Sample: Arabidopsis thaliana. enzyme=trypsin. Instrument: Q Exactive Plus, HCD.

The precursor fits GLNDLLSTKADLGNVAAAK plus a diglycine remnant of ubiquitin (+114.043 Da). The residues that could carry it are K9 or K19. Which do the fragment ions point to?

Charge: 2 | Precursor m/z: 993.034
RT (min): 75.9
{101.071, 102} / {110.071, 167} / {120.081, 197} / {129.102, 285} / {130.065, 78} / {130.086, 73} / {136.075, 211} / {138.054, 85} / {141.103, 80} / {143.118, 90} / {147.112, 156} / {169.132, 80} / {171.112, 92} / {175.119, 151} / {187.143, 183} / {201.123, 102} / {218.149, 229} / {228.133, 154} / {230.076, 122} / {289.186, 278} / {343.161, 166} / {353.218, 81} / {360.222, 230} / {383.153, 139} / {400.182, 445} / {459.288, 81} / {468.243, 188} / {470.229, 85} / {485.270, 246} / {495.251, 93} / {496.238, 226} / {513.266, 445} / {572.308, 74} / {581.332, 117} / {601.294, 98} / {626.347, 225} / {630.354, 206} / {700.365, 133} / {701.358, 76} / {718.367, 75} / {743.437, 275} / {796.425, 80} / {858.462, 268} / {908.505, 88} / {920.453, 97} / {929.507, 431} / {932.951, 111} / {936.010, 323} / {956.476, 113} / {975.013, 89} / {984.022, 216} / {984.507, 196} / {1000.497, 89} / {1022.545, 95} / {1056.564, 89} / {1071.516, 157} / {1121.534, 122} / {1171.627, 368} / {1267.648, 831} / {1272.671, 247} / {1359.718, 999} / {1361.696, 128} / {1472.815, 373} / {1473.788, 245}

The ions y3 at 289.186, y8 at 743.437 and y10 at 929.507 fit K9 and not K19. The modification is located at K9, i.e. GLNDLLSTK(gg)ADLGNVAAAK.

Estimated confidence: very strong
Marked peaks: 147.11 [y1], 218.15 [y2], 289.19 [y3], 360.22 [y4], 459.29 [y5], 630.35 [y7], 743.44 [y8], 858.46 [y9], 929.51 [y10], 1171.63 [y11], 1272.67 [y12], 1359.72 [y13], 1472.82 [y14], 171.11 [b2], 400.18 [b4], 513.27 [b5], 626.35 [b6], 1056.56 [b9], 129.10 [y1-H2O], 130.09 [y1-NH3], 201.12 [y2-NH3], 383.15 [b4-NH3], 495.25 [b5-H2O], 496.24 [b5-NH3], 796.43 [b8-H2O], 143.12 [a2], 485.27 [a5], 984.02 [parent-H2O 2+], 984.51 [parent-NH3 2+], 228.13 [int LN], 230.08 [int ND], 343.16 [int LND]